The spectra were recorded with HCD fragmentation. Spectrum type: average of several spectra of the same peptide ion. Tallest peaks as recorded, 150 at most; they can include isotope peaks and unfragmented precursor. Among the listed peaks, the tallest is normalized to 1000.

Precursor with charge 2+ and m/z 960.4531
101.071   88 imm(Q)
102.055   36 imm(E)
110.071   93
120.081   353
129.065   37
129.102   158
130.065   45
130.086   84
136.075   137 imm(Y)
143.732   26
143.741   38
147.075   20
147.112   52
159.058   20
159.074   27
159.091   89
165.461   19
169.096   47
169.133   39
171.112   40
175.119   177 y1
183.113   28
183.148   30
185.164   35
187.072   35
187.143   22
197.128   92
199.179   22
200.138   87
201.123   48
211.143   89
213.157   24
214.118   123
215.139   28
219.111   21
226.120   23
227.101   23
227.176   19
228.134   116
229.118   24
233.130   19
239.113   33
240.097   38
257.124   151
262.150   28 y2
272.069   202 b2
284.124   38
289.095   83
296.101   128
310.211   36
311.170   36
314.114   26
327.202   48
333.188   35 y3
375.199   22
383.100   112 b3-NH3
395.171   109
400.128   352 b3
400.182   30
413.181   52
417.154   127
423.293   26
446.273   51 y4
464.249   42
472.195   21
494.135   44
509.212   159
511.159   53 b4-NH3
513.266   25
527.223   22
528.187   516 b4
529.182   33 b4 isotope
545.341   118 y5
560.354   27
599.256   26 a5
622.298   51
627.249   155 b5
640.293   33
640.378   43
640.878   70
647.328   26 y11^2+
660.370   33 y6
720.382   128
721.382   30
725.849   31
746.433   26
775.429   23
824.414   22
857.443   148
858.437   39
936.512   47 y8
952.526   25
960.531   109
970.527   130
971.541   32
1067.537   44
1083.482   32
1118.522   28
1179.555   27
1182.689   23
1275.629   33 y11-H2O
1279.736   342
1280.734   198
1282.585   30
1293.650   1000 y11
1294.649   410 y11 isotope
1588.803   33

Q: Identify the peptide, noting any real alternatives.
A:
  C(+39.99)QQQVPEMYLDVLASR (very high)

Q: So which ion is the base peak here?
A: m/z 1293.650, ion y11, the last 11 residues (PEMYLDVLASR), charge 1+.

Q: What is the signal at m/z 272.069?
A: The peak at m/z 272.069 is b2: the first 2 residues (CQ), charge 1+.

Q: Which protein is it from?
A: Esterase FrsA (frsA, P04335), residues 309 to 324.

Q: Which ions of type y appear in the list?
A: y1, y2, y3, y4, y5, y6, y8 and y11.